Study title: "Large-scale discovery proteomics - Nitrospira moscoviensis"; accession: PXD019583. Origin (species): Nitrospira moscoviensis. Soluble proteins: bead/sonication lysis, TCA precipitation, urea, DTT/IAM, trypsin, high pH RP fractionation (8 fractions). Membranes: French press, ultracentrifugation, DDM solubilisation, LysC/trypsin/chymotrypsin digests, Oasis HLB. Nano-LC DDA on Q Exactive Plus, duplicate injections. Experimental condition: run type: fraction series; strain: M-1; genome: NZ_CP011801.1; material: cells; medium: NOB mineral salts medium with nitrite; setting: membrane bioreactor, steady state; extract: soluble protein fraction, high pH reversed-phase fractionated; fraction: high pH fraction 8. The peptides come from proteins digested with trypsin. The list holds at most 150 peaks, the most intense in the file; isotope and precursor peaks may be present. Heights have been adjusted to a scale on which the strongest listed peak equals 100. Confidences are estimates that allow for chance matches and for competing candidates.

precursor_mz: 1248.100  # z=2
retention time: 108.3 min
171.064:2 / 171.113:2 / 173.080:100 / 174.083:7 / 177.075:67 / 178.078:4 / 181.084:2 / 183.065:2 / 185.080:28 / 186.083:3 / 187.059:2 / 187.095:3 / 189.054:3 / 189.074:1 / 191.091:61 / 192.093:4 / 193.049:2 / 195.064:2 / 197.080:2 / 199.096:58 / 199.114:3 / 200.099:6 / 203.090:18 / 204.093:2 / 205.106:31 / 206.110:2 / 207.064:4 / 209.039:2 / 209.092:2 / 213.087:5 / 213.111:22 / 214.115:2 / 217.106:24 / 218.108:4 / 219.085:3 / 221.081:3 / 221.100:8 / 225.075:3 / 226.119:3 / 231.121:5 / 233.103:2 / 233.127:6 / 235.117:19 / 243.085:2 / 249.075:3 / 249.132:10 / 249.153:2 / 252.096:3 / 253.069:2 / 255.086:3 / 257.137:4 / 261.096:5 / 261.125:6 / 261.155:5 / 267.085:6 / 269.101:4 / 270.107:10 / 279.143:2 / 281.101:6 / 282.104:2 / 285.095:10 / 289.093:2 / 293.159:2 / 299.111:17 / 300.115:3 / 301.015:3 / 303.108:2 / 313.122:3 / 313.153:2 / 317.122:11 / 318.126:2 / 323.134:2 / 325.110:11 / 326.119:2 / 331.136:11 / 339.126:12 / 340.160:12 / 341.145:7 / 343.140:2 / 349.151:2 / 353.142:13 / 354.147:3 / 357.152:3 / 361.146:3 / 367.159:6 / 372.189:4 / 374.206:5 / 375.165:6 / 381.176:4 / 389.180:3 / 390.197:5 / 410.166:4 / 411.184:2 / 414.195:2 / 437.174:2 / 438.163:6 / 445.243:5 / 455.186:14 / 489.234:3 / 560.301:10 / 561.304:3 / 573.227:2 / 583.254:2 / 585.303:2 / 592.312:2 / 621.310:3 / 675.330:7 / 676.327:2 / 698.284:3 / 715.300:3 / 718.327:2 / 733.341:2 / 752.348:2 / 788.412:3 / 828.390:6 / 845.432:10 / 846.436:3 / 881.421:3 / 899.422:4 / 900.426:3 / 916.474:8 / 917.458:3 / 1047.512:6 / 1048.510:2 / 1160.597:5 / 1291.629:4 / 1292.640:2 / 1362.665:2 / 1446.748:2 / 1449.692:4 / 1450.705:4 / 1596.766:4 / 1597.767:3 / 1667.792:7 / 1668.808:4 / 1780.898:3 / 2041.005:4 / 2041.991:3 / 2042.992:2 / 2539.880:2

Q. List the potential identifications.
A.
#1 DPGANPYLAFSAMLMAGLDGIENK	99%

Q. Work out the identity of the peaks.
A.
261.155	y2
390.197	y3
560.301	y5
675.330	y6
788.412	y7
845.432	y8
916.474	y9
1047.512	y10
1160.597	y11
1291.629	y12
1362.665	y13
1449.692	y14
1596.766	y15
1667.792	y16
1780.898	y17
2041.005	y19
213.087	b2
270.107	b3
341.145	b4
455.186	b5
715.300	b7
828.390	b8
899.422	b9
372.189	y3-H2O
252.096	b3-H2O
323.134	b4-H2O
437.174	b5-H2O
438.163	b5-NH3
698.284	b7-NH3
881.421	b9-H2O
561.304	y5 M+1
676.327	y6 M+1
846.436	y8 M+1
900.426	b9 M+1
1048.510	y10 M+1
1292.640	y12 M+1
1450.705	y14 M+1
1597.767	y15 M+1
1668.808	y16 M+1
2041.991	y19 M+1
2042.992	y19 M+2

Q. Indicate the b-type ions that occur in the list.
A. b2, b3, b4, b5, b7, b8 and b9.

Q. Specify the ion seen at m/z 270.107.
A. Peak m/z 270.107 -> b3: the first 3 residues (DPG), charge 1+.

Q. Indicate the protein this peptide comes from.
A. Glutamine synthetase (glnA, A0A0K2G9R8), residues 362 to 385.